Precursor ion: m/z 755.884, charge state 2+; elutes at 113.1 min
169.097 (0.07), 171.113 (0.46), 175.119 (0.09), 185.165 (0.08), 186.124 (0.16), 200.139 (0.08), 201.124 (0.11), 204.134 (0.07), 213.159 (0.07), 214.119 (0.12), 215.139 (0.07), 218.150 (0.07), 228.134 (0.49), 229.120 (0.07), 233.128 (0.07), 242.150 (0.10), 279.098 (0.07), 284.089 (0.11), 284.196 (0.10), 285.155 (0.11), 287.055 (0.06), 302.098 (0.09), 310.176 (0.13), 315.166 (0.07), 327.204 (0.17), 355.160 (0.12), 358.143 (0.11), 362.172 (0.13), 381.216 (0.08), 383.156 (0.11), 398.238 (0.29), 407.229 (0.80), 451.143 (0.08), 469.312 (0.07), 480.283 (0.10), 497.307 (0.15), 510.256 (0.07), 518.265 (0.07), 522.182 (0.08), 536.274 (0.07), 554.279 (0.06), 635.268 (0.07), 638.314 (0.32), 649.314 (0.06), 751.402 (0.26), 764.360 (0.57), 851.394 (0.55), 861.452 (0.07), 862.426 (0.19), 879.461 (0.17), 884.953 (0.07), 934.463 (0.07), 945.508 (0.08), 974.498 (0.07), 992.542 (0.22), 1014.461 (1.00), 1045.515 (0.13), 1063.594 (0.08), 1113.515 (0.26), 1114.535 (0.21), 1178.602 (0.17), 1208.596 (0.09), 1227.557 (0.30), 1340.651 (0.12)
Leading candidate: AVLNVYSPMEPYK
How sure: secure
Modified residues: none; Bonds covered: 9 of 12; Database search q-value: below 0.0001; From protein: Glycine--tRNA ligase beta subunit (glyS, O67898); Precursor neutral mass: 1509.753 Da
Assignments:
310.176,y2+
407.229,y3+
536.274,y4+
764.360,y6+
851.394,y7+
1014.461,y8+
1113.515,y9+
1227.557,y10+
1340.651,y11+
171.113,b2+
284.196,b3+
398.238,b4+
497.307,b5+
518.265,y4-H2O+
381.216,b4-NH3+
480.283,b5-NH3+
469.312,a5+
185.165,internal VL-CO
186.124,internal NV-CO
200.139,internal LN-CO
213.159,internal VL
214.119,internal NV
228.134,internal LN
327.204,internal VLN
358.143,internal PME

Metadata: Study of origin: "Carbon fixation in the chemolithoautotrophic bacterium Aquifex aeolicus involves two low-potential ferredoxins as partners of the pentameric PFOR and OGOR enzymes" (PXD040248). Sample origin: Aquifex aeolicus. Conditions of this sample: strain: VF5; material: cells; medium: SME mineral medium with thiosulfate under H2/CO2; time: late exponential phase; extract: total protein extract (5% SDS), S-Trap digestion. Proteins were proteolysed with trypsin. The instrument was Q Exactive, and the fragmentation method was HCD.